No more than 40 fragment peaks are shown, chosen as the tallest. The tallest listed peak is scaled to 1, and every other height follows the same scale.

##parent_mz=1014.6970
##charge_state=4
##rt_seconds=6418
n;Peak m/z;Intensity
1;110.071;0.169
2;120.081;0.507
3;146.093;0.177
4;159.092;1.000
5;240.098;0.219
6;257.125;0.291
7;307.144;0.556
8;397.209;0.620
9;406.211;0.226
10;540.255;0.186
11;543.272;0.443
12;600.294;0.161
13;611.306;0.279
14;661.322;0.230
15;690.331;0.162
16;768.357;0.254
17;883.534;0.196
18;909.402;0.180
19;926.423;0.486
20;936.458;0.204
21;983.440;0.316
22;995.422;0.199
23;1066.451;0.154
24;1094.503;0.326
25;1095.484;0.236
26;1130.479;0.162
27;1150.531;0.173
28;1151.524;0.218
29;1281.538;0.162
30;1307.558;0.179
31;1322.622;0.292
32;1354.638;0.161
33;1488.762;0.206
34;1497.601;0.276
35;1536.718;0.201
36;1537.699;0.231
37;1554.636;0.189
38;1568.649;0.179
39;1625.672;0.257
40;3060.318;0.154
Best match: unassigned
Precursor neutral mass: 4054.759 Da

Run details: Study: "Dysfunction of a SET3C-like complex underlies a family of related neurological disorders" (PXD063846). Species: Mus musculus. The study asks how neurodevelopmental disorder genes TBLR1, ANKRD11 and SETD5 assemble with the NCoR corepressor into a SET3C-like complex, and whether pathogenic missense mutations disrupt it. Tagged wild-type or mutant baits (TBLR1-mCherry in TBLR1-null Flp-In T-REx 293 cells, EGFP-ANKRD11, EGFP-SETD5) were immunoprecipitated in triplicate transfections and co-purifying proteins were identified by mass spectrometry. Recorded for this sample: strain: Flp-In T-REx 293; material: cells; genotype: TBLR1 knockout; treatment: bait: wild-type TBLR1-mCherry. Protein cleavage by trypsin. Fragment ions were generated by HCD.